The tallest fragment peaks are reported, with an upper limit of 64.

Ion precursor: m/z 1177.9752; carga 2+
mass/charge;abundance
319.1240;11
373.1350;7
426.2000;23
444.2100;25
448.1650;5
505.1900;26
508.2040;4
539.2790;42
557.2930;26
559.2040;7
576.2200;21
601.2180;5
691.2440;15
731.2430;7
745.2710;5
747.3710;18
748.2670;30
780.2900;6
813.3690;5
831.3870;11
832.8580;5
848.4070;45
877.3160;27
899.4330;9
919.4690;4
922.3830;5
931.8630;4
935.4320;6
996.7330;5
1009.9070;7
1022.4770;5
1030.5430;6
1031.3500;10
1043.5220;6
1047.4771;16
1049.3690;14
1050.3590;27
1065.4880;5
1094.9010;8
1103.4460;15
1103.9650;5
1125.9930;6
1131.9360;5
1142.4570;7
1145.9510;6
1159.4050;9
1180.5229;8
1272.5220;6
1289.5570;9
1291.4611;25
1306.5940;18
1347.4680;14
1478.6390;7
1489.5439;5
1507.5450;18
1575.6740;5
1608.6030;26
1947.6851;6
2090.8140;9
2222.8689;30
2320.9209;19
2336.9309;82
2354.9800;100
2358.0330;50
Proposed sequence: DNLTLW(kyn)TSENQGDEGDAGEGEN (confidence 0.90)
Modified residues: oxidation to kynurenine on W6
Monoisotopic mass: 2353.9418 Da
Precursor mass error: -2.5 ppm
Matched intensity: 54%
Cleavages seen: 15 of 21
Protein: 14-3-3 protein beta/alpha (YWHAB, P31946)
Species: Homo sapiens
Annotated peaks: 848.4070 b7; 539.2790 b5-18; 2222.8689 b21; 748.2670 y8; 877.3160 y9; 505.1900 y5; 557.2930 b5; 1608.6030 y16; 1291.4611 y13; 444.2100 b4; 426.2000 b4-18; 576.2200 y6; 1507.5450 y15; 747.3710 b6; 1306.5940 b11; 1047.4771 b9-17; 691.2440 y7; 1049.3690 y11; 831.3870 b7-17; 319.1240 y3; 1031.3500 y11-18; 1159.4050 y12-18; 1289.5570 b11-17; 731.2430 y8-17; 559.2040 y6-17; 1478.6390 b13; 373.1350 internal-EGDA; 935.4320 b8; 448.1650 y4; 1489.5439 y15-18; 508.2040 internal-W(kyn)TSE

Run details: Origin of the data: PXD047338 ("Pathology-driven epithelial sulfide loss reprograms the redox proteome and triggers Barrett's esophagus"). Sample from Homo sapiens. Sample details: material: esophageal biopsy. The proteins had been digested by trypsin. Data acquired on timsTOF Pro 2.